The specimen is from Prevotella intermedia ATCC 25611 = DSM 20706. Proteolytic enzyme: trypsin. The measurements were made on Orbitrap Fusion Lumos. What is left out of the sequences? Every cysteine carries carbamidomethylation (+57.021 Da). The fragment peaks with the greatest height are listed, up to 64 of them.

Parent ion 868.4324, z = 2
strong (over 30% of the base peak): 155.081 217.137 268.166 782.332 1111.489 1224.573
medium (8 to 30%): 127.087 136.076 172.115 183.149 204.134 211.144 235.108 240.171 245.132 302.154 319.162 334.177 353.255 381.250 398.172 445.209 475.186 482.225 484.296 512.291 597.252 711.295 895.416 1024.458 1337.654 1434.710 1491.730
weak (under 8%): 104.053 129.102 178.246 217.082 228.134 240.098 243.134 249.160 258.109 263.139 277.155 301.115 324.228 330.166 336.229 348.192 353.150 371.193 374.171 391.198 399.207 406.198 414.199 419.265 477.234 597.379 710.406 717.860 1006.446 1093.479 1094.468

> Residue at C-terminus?
That is lysine (K).

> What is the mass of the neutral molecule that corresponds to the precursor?
1734.850 Da, i.e. (m/z − 1.00728) × 2.

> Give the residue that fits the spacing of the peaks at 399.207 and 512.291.
Spacing 113.084 -> leucine or isoleucine (L/I), residue mass 113.084.

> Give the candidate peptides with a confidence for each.
* MIGPIISELANDYDGK: 99%

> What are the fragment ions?
104.053: immonium M | 127.087: internal-GP-CO | 129.102: y1-H2O | 136.076: immonium Y | 155.081: internal-GP | 183.149: internal-PI-CO | 204.134: y2 | 211.144: internal-PI | 217.082: internal-SE | 217.137: a2 | 243.134: internal-EL | 245.132: b2 | 268.166: internal-IGP | 301.115: internal-AND | 302.154: b3 | 319.162: y3 | 324.228: internal-PII | 330.166: internal-ISE | 381.250: internal-IGPI | 399.207: b4 | 414.199: internal-LAND | 482.225: y4 | 484.296: a5 | 512.291: b5 | 597.252: y5 | 711.295: y6 | 717.860: y13²⁺ | 782.332: y7 | 895.416: y8 | 1006.446: y9-H2O | 1024.458: y9 | 1093.479: y10-H2O | 1094.468: y10-NH3 | 1111.489: y10 | 1224.573: y11 | 1337.654: y12 | 1434.710: y13 | 1491.730: y14

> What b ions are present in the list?
b2, b3, b4 and b5.

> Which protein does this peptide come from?
Thioredoxin (trxA, A0A0H5B082), residues 34 to 49.

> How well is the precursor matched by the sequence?
The expected m/z is 868.4322, making the error +0.2 ppm.

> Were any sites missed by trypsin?
None were missed.